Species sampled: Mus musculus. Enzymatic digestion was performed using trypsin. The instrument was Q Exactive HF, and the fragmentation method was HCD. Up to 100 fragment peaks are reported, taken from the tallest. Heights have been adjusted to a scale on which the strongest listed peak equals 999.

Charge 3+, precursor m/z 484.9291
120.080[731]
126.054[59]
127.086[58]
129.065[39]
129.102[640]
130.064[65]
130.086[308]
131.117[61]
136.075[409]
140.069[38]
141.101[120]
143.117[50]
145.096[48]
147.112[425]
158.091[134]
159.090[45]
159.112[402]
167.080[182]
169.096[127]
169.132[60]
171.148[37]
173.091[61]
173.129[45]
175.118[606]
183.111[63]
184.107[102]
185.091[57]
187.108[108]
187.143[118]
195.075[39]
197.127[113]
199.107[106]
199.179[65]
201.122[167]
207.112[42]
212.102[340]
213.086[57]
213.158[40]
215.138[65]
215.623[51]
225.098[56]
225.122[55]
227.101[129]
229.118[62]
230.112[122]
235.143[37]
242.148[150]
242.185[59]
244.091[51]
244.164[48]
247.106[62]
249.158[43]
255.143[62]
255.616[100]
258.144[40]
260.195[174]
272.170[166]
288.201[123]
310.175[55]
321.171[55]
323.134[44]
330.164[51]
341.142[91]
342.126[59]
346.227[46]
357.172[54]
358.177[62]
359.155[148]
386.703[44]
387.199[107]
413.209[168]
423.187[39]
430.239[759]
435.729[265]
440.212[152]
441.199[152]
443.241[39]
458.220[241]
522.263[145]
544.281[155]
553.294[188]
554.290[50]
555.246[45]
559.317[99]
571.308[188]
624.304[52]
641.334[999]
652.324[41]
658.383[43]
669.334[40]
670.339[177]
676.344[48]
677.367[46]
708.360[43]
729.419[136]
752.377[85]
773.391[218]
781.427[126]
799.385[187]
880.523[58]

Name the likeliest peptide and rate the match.
  QTEVLLQPNPSAR (99%)

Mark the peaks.
158.091 -> y1-NH3, 175.118 -> y1, 207.112 -> y4-NH3(2+), 212.102 -> b2-H2O, 213.086 -> b2-NH3, 215.623 -> y4(2+), 230.112 -> b2, 321.171 -> y6(2+), 330.164 -> internal TEV, 341.142 -> b3-H2O, 342.126 -> b3-NH3, 359.155 -> b3, 413.209 -> y4-NH3, 430.239 -> y4, 440.212 -> b4-H2O, 441.199 -> b4-NH3, 458.220 -> b4, 544.281 -> y5, 553.294 -> b5-H2O, 571.308 -> b5, 624.304 -> y6-NH3, 641.334 -> y6

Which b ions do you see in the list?
b2, b3, b4 and b5.

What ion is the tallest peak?
The peak at m/z 641.334 is assigned to y6, which represents the last 6 residues (PNPSAR), charge 1+.

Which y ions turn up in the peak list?
y1, y4, y5 and y6.

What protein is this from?
Endophilin-B2 (Sh3glb2, Q8R3V5), residues 59 to 71.